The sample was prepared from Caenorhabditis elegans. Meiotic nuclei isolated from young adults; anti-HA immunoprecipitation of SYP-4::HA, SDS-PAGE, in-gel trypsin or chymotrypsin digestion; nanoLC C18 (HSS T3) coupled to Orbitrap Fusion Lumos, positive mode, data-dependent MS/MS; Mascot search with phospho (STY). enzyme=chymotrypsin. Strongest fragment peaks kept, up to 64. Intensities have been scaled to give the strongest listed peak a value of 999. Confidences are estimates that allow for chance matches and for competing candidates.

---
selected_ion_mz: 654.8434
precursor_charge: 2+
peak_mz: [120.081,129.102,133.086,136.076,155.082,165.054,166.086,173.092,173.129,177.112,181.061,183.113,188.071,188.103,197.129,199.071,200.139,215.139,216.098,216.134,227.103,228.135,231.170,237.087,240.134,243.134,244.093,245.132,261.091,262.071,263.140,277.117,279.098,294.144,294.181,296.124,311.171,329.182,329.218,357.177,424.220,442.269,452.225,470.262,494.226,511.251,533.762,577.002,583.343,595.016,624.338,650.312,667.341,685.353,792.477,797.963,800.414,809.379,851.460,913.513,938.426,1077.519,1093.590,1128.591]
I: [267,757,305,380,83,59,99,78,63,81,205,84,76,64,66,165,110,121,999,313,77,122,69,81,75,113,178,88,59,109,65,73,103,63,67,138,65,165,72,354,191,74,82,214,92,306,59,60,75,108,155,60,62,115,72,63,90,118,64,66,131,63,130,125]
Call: SQLENLISKNY - confident, 99%
Chemical formula: C57H93N15O20
Mass error: +0.1 ppm
Backbone bonds with an ion: 7 of 10
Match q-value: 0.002
Precursor neutral mass: 1307.672 Da
Termini: one end was not made by the enzyme
Order taken from the database: S1-Q2, N5-L6, N10-Y11
Peak identities:
296.124 → y(2)
424.220 → y(3)
511.251 → y(4)
624.338 → y(5)
851.460 → y(7)
1093.590 → y(9)
216.098 → b(2)
329.182 → b(3)
685.353 → b(6)
279.098 → y(2)-NH3
494.226 → y(4)-NH3
199.071 → b(2)-NH3
311.171 → b(3)-H2O
667.341 → b(6)-H2O
188.103 → a(2)
329.218 → int(ISK)
357.177 → int(LEN)
470.262 → int(LENL)
136.076 → immonium Y